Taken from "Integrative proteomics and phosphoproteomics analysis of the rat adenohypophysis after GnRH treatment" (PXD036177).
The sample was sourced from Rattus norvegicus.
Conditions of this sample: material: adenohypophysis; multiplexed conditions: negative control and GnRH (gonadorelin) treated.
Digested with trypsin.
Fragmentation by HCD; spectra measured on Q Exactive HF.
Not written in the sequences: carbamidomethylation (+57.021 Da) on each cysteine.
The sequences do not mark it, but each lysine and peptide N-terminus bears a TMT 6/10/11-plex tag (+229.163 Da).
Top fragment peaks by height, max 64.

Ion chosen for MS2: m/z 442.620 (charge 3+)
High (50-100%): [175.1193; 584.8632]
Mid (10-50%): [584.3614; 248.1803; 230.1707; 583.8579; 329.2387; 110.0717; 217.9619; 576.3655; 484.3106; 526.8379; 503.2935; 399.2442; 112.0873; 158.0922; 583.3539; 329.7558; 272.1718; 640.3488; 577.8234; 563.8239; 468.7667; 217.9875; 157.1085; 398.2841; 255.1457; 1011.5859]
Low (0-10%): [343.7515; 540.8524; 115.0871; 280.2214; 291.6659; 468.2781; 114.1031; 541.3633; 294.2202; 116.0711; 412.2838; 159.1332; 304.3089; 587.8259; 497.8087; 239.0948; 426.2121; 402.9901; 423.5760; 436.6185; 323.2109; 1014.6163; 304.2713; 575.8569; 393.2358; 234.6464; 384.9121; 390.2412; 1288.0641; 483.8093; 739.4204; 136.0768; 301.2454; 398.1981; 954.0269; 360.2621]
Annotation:
- 175.1193: y1 +R
- 503.2935: y5
- 640.3488: y6 +H
- 739.4204: y7 +V
- 294.2202: b1++ +K
- 343.7515: b2++ +V
- 412.2838: b3++ +H
- 484.3106: b5++ +GS
- 540.8524: b6++ +L
- 576.3655: b7++ +A
- 157.1085: y1-H2O
- 158.0922: y1-NH3
- 436.6185: precursor-H2O+++
- 110.0717: immonium H
- 112.0873: immonium R-NH3
- 230.1707: cleaved tag
Peptide: KVHGSLAR (near certain)
Mods: only the fixed ones
Molecular formula: C53[13C]8H106N16[15N]2O14
Share of listed intensity explained: 35%
Bonds covered: 6 of 7
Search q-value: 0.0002
Observed mass: 1324.838 Da